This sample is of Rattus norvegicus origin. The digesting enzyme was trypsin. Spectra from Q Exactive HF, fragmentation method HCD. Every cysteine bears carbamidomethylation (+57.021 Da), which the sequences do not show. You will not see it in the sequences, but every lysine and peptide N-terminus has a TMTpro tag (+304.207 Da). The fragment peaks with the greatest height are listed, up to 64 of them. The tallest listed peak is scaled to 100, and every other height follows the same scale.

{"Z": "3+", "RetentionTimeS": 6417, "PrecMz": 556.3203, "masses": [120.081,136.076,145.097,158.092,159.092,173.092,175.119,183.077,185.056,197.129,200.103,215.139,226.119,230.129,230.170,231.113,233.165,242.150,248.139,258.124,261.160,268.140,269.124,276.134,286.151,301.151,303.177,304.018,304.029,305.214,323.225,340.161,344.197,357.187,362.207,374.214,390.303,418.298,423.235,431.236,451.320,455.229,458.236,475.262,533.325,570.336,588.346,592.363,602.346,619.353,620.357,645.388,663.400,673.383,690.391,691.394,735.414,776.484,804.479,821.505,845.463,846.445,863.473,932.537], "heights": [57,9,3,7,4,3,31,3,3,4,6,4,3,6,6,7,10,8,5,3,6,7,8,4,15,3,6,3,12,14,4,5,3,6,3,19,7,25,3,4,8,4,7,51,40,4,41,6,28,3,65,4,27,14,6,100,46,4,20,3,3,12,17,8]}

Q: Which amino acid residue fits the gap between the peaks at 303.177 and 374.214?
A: The two peaks differ by 71.037; this matches alanine (A), residue mass 71.037.

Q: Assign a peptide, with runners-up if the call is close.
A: LDSALQFLTAQR, secure

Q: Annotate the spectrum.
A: 120.081 [imm F], 145.097 [TA-28 internal], 158.092 [y1-17], 173.092 [TA internal], 175.119 [y1], 197.129 [LT-18 internal], 200.103 [AQ internal], 215.139 [LT internal], 233.165 [FL-28 internal], 242.150 [LQ internal], 248.139 [QF-28 internal], 261.160 [FL internal], 276.134 [QF internal], 286.151 [y2-17], 301.151 [TAQ internal], 303.177 [y2], 305.214 [tag ion], 344.197 [FLT-18 internal], 357.187 [y3-17], 362.207 [FLT internal], 374.214 [y3], 390.303 [a1], 418.298 [b1], 423.235 [y7-18(2+)], 458.236 [y4-17], 475.262 [y4], 533.325 [b2], 570.336 [y5-18], 588.346 [y5], 592.363 [a3], 602.346 [b3-18], 620.357 [b3], 663.400 [a4], 673.383 [b4-18], 691.394 [b4], 735.414 [y6], 776.484 [a5], 804.479 [b5], 845.463 [y7-18], 846.445 [y7-17], 863.473 [y7], 932.537 [b6]

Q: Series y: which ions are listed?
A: y1, y2, y3, y4, y5, y6 and y7.

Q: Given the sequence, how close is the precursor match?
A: The m/z should be 556.3198 in theory, so the error is +1.0 ppm.

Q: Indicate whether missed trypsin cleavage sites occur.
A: None.

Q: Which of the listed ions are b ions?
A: b1, b2, b3, b4, b5 and b6.